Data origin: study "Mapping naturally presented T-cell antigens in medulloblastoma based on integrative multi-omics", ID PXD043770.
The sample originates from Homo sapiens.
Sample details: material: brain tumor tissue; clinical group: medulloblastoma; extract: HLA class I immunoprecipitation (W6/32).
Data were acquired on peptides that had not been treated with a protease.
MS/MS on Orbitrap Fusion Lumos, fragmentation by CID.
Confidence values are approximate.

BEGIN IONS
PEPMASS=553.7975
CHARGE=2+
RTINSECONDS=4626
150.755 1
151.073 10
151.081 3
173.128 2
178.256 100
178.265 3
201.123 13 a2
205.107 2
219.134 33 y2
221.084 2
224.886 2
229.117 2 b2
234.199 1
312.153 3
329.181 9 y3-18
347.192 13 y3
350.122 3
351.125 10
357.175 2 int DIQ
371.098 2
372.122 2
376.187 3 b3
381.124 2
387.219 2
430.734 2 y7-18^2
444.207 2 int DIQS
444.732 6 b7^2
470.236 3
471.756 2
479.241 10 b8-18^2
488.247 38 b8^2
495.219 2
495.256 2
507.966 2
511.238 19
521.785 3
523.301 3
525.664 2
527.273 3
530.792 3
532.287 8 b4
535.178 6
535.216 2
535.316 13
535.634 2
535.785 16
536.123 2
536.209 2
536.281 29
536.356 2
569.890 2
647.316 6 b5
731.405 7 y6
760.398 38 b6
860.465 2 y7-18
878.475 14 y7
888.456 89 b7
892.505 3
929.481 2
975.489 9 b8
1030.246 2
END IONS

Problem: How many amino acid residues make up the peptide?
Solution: 9 residues in total.

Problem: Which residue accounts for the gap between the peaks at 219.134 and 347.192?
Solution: The gap is 128.058, which matches glutamine (Q), residue mass 128.059.

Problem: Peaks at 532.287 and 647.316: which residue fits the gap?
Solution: The distance between the peaks is 115.029, which fits the residue mass of aspartate (D), 115.027.

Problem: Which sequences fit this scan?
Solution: DLFRDIQSL (0.99)